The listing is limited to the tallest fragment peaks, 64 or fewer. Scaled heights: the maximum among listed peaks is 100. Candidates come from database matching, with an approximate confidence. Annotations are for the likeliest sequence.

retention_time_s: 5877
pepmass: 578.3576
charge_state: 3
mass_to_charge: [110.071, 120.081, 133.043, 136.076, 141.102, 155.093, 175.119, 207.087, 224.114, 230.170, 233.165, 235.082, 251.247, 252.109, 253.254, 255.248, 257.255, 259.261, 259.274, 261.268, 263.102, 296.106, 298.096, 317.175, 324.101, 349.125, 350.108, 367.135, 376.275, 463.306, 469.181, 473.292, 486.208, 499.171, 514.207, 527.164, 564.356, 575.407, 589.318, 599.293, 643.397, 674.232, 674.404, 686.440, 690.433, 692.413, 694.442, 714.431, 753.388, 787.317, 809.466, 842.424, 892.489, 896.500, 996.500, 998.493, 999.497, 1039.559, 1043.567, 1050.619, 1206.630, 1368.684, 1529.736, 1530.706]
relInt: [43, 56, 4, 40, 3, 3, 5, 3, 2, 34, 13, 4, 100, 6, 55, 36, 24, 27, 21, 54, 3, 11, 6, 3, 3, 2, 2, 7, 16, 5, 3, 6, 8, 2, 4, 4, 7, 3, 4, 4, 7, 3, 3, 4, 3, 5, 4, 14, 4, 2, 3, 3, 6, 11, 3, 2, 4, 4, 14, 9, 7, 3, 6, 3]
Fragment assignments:
mz,ion
230.170,intact tag
376.275,y1
714.431,b5
643.397,b4
564.356,y3
473.292,b2
463.306,y2
692.413,y4
686.440,a5
674.404,y4-H2O
Candidate peptides:
1) K(+229.16)DLGALTLQTSK(+229.16): uncertain, 50%
2) (+229.16)-KDLGALTLQTSK(+229.16): uncertain, 40%
Protein match: Profilin (MGAL_10B041021, A0A8B6FT25)
Location: 95-106

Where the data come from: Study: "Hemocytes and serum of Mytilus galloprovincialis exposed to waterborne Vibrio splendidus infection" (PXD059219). Organism(s): Mytilus galloprovincialis. Conditions of this sample: run type: fraction series; material: hemocytes; tmt mix: 5 control and 5 Vibrio splendidus infected pools; fraction: high pH fraction 5. Peptides were generated by digestion with trypsin. The mass spectrometer used for acquisition was LTQ Orbitrap Elite.